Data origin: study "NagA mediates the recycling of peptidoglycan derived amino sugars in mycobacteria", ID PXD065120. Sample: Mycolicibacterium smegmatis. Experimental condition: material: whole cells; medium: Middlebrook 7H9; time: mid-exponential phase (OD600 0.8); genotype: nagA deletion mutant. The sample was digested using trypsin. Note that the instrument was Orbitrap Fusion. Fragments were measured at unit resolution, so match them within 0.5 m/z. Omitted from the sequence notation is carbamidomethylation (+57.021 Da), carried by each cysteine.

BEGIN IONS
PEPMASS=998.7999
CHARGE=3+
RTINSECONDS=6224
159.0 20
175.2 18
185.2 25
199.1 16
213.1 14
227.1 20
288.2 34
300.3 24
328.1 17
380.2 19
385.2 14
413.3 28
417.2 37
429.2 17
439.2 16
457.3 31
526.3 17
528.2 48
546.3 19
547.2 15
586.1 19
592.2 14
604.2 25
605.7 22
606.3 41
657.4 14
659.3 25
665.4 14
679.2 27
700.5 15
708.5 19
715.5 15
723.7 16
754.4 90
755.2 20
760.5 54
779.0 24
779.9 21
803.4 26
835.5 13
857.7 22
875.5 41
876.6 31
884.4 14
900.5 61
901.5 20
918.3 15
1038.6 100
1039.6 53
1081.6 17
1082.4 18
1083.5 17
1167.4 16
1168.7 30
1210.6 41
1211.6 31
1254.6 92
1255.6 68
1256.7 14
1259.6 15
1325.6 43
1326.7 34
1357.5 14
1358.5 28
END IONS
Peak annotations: 175.2 (y1) | 288.2 (y2) | 417.2 (y3) | 528.2 (b4) | 546.3 (y4) | 659.3 (y5) | 754.4 (b6) | 760.5 (y6) | 779.0 (b13++) | 835.5 (b14++) | 875.5 (y7) | 1038.6 (y8) | 1039.6 (y8 M+1) | 1081.6 (b9) | 1167.4 (y9) | 1168.7 (b20++) | 1210.6 (b10) | 1211.6 (b10 M+1) | 1254.6 (y10) | 1255.6 (y10 M+1) | 1325.6 (y11) | 1326.7 (y11 M+1) | 1357.5 (b11)
Peptide candidates:
  ERELPEPDDEFAQLASEYDTIEELR | very high, 99%
PTMs: none; From protein: Trigger factor (tig, A0R199); Position in protein: 239-263